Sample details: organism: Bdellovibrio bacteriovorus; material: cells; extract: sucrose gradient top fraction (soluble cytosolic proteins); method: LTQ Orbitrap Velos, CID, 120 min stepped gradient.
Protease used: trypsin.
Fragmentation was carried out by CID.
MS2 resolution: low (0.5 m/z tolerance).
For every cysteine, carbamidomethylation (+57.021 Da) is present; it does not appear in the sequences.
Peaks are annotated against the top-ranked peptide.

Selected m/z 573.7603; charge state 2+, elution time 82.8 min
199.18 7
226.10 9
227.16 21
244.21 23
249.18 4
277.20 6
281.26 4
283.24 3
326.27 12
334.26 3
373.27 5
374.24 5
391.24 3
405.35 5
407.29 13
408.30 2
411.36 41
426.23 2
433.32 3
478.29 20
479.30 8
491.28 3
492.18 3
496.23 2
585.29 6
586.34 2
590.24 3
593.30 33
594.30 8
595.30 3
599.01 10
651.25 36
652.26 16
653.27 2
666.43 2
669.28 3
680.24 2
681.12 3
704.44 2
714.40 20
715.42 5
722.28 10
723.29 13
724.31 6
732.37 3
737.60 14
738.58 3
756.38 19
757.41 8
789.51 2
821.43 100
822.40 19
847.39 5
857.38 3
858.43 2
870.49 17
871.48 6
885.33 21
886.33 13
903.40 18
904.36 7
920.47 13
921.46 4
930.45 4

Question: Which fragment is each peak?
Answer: 226.10 = b2-H2O; 227.16 = b2-NH3 or y2-NH3; 244.21 = y2 or b2; 373.27 = b3-H2O; 374.24 = b3-NH3; 391.24 = b3; 407.29 = y3; 408.30 = y3 iso1; 478.29 = y4; 479.30 = y4 iso1; 593.30 = y5; 594.30 = y5 iso1; 651.25 = b5-H2O; 669.28 = b5; 722.28 = b6-H2O; 723.29 = b6-NH3; 724.31 = b6-NH3 iso1; 756.38 = y6; 757.41 = y6 iso1; 885.33 = b7-H2O; 903.40 = b7 or y7

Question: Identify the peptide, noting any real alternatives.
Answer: QDFYDAYPK (0.99)

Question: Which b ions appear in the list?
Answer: b3 and b5.